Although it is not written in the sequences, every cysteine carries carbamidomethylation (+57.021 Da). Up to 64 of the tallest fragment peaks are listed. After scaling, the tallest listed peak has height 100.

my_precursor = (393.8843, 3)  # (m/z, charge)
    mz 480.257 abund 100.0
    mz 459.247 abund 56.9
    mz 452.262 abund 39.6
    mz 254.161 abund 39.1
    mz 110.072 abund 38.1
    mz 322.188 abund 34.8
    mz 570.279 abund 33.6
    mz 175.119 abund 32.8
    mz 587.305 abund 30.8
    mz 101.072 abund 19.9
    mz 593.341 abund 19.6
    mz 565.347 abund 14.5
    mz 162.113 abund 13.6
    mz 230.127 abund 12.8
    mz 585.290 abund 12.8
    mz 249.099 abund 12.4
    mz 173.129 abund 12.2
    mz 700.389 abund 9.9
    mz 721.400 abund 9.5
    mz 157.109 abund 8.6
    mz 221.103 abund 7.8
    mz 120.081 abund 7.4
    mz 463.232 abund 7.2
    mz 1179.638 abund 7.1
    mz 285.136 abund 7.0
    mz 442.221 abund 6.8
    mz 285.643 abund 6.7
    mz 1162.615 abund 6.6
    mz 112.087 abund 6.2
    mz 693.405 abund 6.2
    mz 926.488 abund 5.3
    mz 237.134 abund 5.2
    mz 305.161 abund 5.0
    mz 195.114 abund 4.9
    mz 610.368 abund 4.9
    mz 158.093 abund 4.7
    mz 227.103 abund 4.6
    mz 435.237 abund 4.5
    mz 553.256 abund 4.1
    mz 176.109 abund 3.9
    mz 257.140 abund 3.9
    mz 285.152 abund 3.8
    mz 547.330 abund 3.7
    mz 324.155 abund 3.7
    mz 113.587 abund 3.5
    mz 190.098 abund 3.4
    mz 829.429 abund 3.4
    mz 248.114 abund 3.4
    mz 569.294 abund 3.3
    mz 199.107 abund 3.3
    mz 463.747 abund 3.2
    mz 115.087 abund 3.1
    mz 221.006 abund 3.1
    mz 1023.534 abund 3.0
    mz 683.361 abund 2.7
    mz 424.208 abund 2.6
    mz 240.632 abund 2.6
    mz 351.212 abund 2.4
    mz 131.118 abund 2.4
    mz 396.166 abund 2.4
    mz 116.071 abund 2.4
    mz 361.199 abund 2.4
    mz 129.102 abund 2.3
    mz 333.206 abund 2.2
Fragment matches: {"175.119": "y1 +R", "322.188": "y2 +F", "459.247": "y3 +H", "230.127": "y3^2", "587.305": "y4 +Q", "700.389": "y5 +I", "829.429": "y6 +E", "926.488": "y7 +P", "463.747": "y7^2", "1023.534": "y8 +P", "254.161": "b2 +RP", "351.212": "b3 +P", "176.109": "b3^2", "480.257": "b4 +E", "240.632": "b4^2", "593.341": "b5 +I", "721.400": "b6 +Q", "157.109": "y1-H2O", "158.093": "y1-NH3", "305.161": "y2-NH3", "442.221": "y3-NH3", "569.294": "y4-H2O", "570.279": "y4-NH3", "285.643": "y4-NH3^2", "683.361": "y5-NH3", "237.134": "b2-NH3", "333.206": "b3-H2O", "463.232": "b4-NH3", "452.262": "a4", "565.347": "a5", "693.405": "a6", "1179.638": "prec", "195.114": "int(PP)", "199.107": "int(PE-CO)", "227.103": "int(PE)", "257.140": "int(HF-CO)", "285.136": "int(HF)", "324.155": "int(PPE)", "101.072": "imm(Q)", "110.072": "imm(H)", "112.087": "imm(R-NH3)", "120.081": "imm(F)"}
Sequences that fit:
* RPPEIQHFR, 99%
Modifications: none | Molecular formula: C53H82N18O13 | Monoisotopic mass: 1178.6309 Da | Explained intensity: 84% | Bonds covered: 8 of 8 | Protein's organism: Homo sapiens | Residues whose order the peaks leave open: none

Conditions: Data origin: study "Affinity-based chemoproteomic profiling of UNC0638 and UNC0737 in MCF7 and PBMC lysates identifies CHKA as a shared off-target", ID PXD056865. The sample derives from Homo sapiens. Affinity-based chemoproteomics was used to find protein targets of the G9a/GLP inhibitor UNC0638 and its inactive control UNC0737. A biotinylated UNC0638 analogue on streptavidin beads enriched binders from MCF7 or PBMC lysates pre-incubated with DMSO, UNC0638 or UNC0737 as competitors. The sample: strain: MCF7; material: whole cell lysate; extract: affinity pull-down on immobilised UNC0965 (biotinylated UNC0638). Peptides were produced with trypsin as the protease. Spectra were acquired on Q Exactive. The software merged each recognised isotope cluster into one peak at charge 1.